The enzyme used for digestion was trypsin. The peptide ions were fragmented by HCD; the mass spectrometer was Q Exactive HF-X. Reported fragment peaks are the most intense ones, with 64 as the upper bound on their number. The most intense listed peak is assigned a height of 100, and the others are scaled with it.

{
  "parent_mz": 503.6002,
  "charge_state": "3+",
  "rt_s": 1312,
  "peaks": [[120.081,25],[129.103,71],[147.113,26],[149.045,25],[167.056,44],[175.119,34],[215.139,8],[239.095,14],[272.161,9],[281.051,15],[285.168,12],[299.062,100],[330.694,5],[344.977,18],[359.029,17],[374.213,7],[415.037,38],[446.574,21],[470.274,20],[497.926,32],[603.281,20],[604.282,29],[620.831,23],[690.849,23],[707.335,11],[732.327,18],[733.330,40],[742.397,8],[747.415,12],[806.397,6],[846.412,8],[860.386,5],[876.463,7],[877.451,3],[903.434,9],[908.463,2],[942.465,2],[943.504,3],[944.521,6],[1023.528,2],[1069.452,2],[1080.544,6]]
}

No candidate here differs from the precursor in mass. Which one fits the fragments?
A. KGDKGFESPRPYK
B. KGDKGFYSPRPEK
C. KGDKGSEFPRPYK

(A)

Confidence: 0.99
Identified fragments: 120.08 = Imm-F | 129.10 = y1-H2O | 147.11 = y1 | 330.69 = y5^2+ | 374.21 = y6^2+ | 497.93 = parent-NH3^3+ | 690.85 = y12^2+ | 747.42 = y6 | 876.46 = y7 | 1023.53 = y8 | 1080.54 = y9